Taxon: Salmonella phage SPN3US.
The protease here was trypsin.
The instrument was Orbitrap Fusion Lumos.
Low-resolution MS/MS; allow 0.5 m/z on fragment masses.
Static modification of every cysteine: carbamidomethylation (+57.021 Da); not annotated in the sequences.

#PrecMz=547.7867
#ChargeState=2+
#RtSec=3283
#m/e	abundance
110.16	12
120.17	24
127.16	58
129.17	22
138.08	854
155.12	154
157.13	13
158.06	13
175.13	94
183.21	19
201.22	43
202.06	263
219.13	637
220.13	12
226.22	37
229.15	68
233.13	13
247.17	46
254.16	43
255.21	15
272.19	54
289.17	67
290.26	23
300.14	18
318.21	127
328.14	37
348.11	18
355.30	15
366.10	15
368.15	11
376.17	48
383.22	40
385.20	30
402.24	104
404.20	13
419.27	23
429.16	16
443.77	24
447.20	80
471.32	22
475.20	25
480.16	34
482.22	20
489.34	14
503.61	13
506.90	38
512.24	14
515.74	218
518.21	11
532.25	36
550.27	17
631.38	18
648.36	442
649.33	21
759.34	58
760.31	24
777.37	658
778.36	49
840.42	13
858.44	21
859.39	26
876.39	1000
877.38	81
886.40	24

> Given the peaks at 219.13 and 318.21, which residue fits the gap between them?
The step is 99.08; valine (V) has residue mass 99.07 and matches it.

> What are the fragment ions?
imm F (120.17), y1+ (175.13), b2-H2O+ (201.22), b2-NH3+ (202.06), b2+ (219.13), y2-NH3+ (272.19), y2+ (289.17), b3+ (318.21), y3-NH3+ (385.20), y3+ (402.24), a4+ (419.27), b4+ (447.20), y4-NH3+ (532.25), y5+ (648.36), y5+ M+1 (649.33), y6-H2O+ (759.34), y6+ (777.37), y6+ M+1 (778.36), y7-H2O+ (858.44), y7-NH3+ (859.39), y7+ (876.39), y7+ M+1 (877.38)

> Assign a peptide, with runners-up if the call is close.
AM[Oxidation]VEVFLNR, probability 99%